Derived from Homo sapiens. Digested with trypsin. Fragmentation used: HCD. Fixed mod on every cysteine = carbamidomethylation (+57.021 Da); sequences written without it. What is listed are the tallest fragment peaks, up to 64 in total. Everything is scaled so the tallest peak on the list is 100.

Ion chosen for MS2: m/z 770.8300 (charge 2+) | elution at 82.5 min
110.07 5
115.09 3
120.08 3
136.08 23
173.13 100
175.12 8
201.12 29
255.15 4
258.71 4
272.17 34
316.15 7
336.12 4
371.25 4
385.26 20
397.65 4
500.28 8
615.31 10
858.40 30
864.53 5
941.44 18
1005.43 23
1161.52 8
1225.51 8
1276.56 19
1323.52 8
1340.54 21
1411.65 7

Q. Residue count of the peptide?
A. The peptide has 13 residues.

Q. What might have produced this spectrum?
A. TVDGYM[+15.9949]NEDDLPR (0.90)

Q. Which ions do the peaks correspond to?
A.
m/z 136.08: Imm-Y
m/z 173.13: a2
m/z 175.12: y1
m/z 201.12: b2
m/z 255.15: y2-NH3
m/z 272.17: y2
m/z 316.15: b3
m/z 336.12: int DGY
m/z 385.26: y3
m/z 500.28: y4
m/z 615.31: y5
m/z 858.40: y7
m/z 941.44: y8-CH4SO
m/z 1005.43: y8
m/z 1161.52: y10-CH4SO
m/z 1225.51: y10
m/z 1323.52: y11-NH3
m/z 1340.54: y11

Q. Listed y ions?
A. y1, y2, y3, y4, y5, y7, y8, y10 and y11.